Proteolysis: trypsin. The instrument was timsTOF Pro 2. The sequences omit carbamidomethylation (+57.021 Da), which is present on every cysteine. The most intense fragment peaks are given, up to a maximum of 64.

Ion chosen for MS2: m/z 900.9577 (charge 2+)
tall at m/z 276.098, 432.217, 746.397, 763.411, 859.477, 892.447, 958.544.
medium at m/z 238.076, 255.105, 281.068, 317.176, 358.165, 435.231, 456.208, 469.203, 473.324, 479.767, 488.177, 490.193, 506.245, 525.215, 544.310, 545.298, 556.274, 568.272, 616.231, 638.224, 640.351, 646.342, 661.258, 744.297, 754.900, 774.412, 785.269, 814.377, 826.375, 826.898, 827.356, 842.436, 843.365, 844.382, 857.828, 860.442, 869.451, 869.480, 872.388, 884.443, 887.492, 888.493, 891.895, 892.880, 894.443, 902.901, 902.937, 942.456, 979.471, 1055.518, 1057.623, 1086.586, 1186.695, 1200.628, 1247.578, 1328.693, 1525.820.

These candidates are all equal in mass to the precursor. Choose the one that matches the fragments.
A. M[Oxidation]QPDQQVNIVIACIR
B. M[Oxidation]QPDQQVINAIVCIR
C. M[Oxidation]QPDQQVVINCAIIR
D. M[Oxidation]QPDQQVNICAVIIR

C, M[Oxidation]QPDQQVVINCAIIR. Matched fragment ions of the b and y series: 9 for A, 9 for B, 12 for C and 9 for D.

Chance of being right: 99%
Matched peaks: b2 276.10, internal-QPDQ 469.20, b4 488.18, internal-PDQQV 568.27, b5 616.23, b6 744.30, y6 746.40, y13-NH3²⁺ 754.90, y13²⁺ 763.41, b7 843.37, y7 859.48, precursor-NH3²⁺ 892.45, y8 958.54, b9 1055.52, y9 1057.62, y13 1525.82
Probable second peptide in the scan: EGSSLQNQALQTLQER, 2+, precursor 901.46. Ions: y3 432.22, y6 774.41, b8 844.38, y7 887.49, y9 1086.59, y10 1200.63, y11 1328.69